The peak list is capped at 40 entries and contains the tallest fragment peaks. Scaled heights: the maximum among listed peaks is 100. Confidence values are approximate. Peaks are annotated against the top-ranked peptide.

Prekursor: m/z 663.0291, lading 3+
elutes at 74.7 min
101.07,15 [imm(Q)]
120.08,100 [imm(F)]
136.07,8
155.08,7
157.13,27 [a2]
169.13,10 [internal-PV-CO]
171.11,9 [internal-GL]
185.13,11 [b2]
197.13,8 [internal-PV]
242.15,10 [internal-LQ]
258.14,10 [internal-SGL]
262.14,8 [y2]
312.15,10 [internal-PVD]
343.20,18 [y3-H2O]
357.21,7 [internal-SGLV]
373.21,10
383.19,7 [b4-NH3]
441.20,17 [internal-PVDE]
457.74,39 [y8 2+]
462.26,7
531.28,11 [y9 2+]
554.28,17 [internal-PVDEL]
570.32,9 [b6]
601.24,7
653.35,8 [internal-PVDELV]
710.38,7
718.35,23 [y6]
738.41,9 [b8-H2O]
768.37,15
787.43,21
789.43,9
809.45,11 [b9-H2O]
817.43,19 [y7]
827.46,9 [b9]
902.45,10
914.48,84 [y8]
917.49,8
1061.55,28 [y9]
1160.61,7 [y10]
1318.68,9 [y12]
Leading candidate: ALQSGLVSAVFPVDELVN[Deamidated]K (0.98)
Modified residues: deamidation on N18
Formula: C90H147N21O29
Theoretical neutral mass: 1986.0674 Da
Precursor mass error: -0.9 ppm
Share of listed intensity explained: 84%
Bond coverage: 9 of 18
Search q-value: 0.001
Order not shown by the fragments: A1-L2, Q3-L6, S8-A9, D14-V17, N18-K19

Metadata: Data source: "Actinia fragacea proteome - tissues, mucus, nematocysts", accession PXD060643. Organism(s): Actinia fragacea. The sample: extract: SDT buffer protein extract, trypsin digest. The proteins were cleaved with trypsin. The experiment used Q Exactive HF as its mass spectrometer.